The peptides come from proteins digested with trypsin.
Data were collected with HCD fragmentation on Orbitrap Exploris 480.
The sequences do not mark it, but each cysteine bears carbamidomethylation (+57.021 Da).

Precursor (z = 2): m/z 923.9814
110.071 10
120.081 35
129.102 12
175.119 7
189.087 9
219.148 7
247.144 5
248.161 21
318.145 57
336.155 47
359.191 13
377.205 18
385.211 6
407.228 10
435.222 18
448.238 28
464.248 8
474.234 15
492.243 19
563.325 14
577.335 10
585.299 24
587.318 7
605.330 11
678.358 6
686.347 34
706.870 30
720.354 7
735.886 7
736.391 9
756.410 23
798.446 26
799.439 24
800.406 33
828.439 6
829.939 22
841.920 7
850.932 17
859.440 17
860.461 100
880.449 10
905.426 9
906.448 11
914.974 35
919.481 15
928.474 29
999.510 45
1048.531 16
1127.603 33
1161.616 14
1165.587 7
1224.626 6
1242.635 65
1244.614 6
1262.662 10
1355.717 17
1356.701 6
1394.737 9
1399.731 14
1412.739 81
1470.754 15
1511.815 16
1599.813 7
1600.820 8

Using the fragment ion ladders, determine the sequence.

For precursor m/z 923.9814 and charge 2+: neutral mass 1845.948 Da.

The y series goes from the C-terminus, and its starting value is water plus a proton (19.018):
y2 248.161: +229.143 = possibly K + T
y3 377.205: +129.044 = E
y4 448.238: +71.033 = A
y5 585.299: +137.061 = H
y6 686.347: +101.048 = T
y7 799.439: +113.092 = L/I
y8 928.474: +129.035 = E
y9 999.510: +71.036 = A
y10 1127.603: +128.093 = K
y11 1242.635: +115.032 = D
y12 1355.717: +113.082 = L/I
y13 1412.739: +57.022 = G
y14 1511.815: +99.076 = V
Step from the final y ion to the whole peptide (MH+): 335.14 = unidentified residues

From the N-terminus, the b series, with one proton (1.007) as its origin:
b2 189.087: +188.080 = possibly G + M, or S + T
b3 336.155: +147.068 = F
b4 435.222: +99.067 = V
b5 492.243: +57.021 = G
b6 605.330: +113.087 = L/I
b7 720.354: +115.024 = D
b9 919.481: +199.127 = possibly A + K
b10 1048.531: +129.050 = E
b11 1161.616: +113.085 = L/I
b12 1262.662: +101.046 = T
b13 1399.731: +137.069 = H
b14 1470.754: +71.023 = A
b15 1599.813: +129.059 = E
From the last b ion to the whole peptide (MH+, less water): 229.13 = possibly K + T

Combined: [188.080]FVGLDKAELTHAE[229.143]. These steps give only the mass of each gap. Read L as L or I.

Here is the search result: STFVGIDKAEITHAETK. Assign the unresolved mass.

The gap of 188.080 is ST, calculated 188.080.
The gap of 229.143 is TK, calculated 229.143.
Its calculated mass is 1845.947 Da, and the precursor gives 1845.948.

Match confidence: 99%
Marked peaks:
- 110.071: Imm-H
- 120.081: Imm-F
- 129.102: y1-H2O
- 189.087: b2
- 219.148: internal FV-CO
- 247.144: internal FV
- 248.161: y2
- 318.145: b3-H2O
- 336.155: b3
- 359.191: y3-H2O
- 377.205: y3
- 385.211: internal VGID
- 407.228: a4
- 435.222: b4
- 448.238: y4
- 464.248: a5
- 474.234: b5-H2O
- 492.243: b5
- 577.335: a6
- 585.299: y5
- 587.318: b6-H2O
- 605.330: b6
- 678.358: y12++
- 686.347: y6
- 706.870: y13++
- 720.354: b7
- 735.886: b14++
- 736.391: b14++ isotope
- 756.410: y14++
- 799.439: y7
- 800.406: b15++
- 829.939: y15++
- 841.920: b16-H2O++
- 850.932: b16++
- 914.974: prec-H2O++
- 919.481: b9
- 928.474: y8
- 999.510: y9
- 1048.531: b10
- 1127.603: y10
- 1161.616: b11
- 1224.626: y11-H2O
- 1242.635: y11
- 1262.662: b12
- 1355.717: y12
- 1394.737: y13-H2O
- 1399.731: b13
- 1412.739: y13
- 1470.754: b14
- 1511.815: y14
- 1599.813: b15
- 1600.820: b15 isotope